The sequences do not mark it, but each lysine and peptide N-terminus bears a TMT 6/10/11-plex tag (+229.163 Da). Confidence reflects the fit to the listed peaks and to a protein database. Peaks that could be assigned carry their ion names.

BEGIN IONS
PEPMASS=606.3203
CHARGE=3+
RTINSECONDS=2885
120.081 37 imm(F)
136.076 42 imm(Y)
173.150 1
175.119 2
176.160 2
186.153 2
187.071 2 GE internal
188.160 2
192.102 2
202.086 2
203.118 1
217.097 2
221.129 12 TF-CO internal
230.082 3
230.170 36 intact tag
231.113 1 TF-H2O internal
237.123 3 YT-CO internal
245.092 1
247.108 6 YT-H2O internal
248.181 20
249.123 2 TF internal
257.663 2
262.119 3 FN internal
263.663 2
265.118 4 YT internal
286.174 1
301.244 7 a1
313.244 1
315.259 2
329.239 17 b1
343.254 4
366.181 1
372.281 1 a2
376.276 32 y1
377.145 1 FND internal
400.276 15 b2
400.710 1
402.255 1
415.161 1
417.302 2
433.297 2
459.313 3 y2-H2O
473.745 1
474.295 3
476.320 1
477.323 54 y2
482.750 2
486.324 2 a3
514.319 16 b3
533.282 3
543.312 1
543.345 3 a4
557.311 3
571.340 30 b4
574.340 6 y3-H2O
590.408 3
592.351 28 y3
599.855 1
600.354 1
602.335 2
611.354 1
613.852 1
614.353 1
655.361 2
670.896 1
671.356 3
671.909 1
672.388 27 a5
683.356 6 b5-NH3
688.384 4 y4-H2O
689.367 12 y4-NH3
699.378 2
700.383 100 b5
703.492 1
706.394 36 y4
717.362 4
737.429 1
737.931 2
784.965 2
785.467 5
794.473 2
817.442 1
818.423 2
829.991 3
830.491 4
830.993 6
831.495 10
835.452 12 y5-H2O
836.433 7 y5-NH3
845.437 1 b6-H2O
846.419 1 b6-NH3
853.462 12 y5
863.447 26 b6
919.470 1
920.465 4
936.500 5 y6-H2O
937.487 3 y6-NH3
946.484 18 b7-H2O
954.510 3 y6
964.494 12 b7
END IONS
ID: VANGEYTFNDTK (0.99)
Modifications: only the fixed ones; Elemental formula: C75[13C]8H127N17[15N]2O26; Precursor error: -1.0 ppm; Share of listed intensity explained: 82%; Measured neutral mass: 1815.939 Da; Residues whose order the peaks leave open: none

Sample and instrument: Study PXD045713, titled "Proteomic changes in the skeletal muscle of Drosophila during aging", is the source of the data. Organism of origin: Drosophila melanogaster. Sample conditions: run type: fraction series; strain: w1118; material: thorax (skeletal muscle), male; mixed conditions: age 1 week and 8 weeks; fraction: 14. The proteins were cleaved with trypsin. Fragmentation: HCD; instrument: Orbitrap Fusion.